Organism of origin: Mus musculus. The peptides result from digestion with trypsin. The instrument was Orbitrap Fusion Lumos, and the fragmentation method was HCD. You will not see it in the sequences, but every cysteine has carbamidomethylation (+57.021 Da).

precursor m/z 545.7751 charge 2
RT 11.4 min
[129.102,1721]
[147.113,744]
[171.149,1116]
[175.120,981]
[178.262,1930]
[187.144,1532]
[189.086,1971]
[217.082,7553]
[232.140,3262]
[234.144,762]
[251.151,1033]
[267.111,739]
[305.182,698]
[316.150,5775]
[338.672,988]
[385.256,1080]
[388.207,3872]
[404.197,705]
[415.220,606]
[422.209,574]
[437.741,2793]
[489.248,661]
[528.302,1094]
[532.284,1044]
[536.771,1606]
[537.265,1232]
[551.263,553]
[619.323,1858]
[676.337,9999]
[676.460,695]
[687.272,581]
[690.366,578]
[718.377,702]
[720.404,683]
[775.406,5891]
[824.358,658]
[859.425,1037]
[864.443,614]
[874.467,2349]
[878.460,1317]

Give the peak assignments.
y1 175.12 | y2 232.14 | y5 532.28 | y6 619.32 | y7 676.34 | y7++ 338.67 | y8 775.41 | y8++ 388.21 | y9 874.47 | y9++ 437.74 | b2 217.08 | b3 316.15 | b4 415.22 | b9 859.43 | a2 189.09 | p-H2O++ 536.77 | p-NH3++ 537.27

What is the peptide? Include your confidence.
SEVVGSGKDGR - 0.99

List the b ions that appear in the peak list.
b2, b3, b4 and b9.

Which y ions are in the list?
y1, y2, y5, y6, y7, y8 and y9.